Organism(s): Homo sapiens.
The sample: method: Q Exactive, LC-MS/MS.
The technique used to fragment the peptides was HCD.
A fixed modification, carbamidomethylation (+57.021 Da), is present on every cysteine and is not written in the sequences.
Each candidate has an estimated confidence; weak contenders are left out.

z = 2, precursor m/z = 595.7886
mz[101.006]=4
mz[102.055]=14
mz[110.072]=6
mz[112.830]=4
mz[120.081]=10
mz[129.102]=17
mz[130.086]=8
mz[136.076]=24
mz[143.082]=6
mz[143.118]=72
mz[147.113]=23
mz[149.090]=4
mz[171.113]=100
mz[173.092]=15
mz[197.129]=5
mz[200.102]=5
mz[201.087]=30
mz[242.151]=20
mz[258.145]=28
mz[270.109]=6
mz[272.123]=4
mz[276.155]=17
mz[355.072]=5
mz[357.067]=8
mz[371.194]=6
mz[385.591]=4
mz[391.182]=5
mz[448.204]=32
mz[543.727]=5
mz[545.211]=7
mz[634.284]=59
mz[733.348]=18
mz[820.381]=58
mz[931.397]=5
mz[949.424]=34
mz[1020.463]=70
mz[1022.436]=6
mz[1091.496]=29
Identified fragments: {"147.113": "y1", "276.155": "y2", "391.182": "y3", "448.204": "y4", "634.284": "y5", "733.348": "y6", "820.381": "y7", "949.424": "y8", "1020.463": "y9", "1091.496": "y10", "171.113": "b2", "242.151": "b3", "371.194": "b4", "129.102": "y1-H2O", "130.086": "y1-NH3", "258.145": "y2-H2O", "143.118": "a2", "143.082": "internal AA", "173.092": "internal AE-CO", "201.087": "internal AE", "272.123": "internal AAE", "102.055": "immonium E"}
Putative IDs:
1) VAAESVWGDEK, 99%
Molecular formula: C52H79N13O19 | Share of listed intensity explained: 86% | Bond coverage: 10 of 10 | From protein: Gap junction beta-1 protein (GJB1, P08034) | Location: 38-48 | Species: Homo sapiens | Observed mass: 1189.563 Da | Order taken from the database: none